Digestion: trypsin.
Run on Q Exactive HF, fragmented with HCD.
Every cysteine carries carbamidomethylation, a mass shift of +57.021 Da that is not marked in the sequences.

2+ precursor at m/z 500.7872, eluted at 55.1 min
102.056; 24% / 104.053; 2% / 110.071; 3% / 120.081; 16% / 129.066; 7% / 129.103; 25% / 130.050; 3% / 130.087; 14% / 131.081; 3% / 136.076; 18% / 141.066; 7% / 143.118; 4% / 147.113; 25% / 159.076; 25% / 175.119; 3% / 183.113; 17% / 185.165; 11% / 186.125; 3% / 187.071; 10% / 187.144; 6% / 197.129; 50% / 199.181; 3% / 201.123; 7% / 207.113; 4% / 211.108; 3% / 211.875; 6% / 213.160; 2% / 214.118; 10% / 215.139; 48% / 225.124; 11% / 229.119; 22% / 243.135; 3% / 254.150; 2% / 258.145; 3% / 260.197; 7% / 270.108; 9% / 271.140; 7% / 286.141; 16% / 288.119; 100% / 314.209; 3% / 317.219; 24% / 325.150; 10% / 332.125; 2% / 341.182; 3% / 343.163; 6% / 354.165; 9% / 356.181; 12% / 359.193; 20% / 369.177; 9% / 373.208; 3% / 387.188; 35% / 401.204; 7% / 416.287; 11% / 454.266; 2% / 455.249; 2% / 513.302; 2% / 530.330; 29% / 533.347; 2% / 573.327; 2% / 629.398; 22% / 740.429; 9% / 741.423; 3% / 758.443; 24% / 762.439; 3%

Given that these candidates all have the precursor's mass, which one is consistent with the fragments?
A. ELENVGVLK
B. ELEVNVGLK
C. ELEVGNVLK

B, that is, ELEVNVGLK. b and y ions matched: 6 for A, 8 for B and 6 for C.

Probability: 99%
Fragment matches: 147.113 -> y1 +K; 260.197 -> y2 +L; 317.219 -> y3 +G; 416.287 -> y4 +V; 530.330 -> y5 +N; 629.398 -> y6 +V; 758.443 -> y7 +E; 243.135 -> b2 +EL; 129.103 -> y1-H2O; 130.087 -> y1-NH3; 513.302 -> y5-NH3; 740.429 -> y7-H2O; 225.124 -> b2-H2O; 354.165 -> b3-H2O; 102.056 -> a1; 215.139 -> a2; 271.140 -> int NVG; 325.150 -> int EVN-H2O; 343.163 -> int EVN